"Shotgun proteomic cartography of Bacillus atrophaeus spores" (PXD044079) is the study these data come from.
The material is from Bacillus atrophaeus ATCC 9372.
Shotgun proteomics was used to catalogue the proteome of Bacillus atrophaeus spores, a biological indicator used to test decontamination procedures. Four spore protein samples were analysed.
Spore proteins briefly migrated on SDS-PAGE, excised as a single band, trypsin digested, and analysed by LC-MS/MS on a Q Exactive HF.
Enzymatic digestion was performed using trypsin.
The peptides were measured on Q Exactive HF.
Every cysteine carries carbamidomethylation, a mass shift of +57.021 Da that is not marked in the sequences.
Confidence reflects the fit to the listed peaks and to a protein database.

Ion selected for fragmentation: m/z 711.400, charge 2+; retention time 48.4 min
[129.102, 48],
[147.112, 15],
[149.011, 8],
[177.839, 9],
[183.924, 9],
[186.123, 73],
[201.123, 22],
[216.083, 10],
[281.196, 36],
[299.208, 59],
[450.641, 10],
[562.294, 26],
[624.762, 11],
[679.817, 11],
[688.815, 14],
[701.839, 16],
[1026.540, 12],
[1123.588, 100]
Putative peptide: GKIPTFNFNQKK
Reliability: 90%
Next best: none
Molecular formula: C66H104N18O17; Calculated mass: 1420.7827 Da; Explained intensity: 75%; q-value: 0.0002; Protein match: AppA (BATR1942_03325, A0ABM5LVI0); Measured neutral mass: 1420.785 Da; Order not shown by the fragments: G1-K2, T5-K11
Marked peaks: y1-H2O+ = 129.102; y1+ = 147.112; b2+ = 186.123; b3-H2O+ = 281.196; b3+ = 299.208; y9++ = 562.294; y8+ = 1026.540; y9+ = 1123.588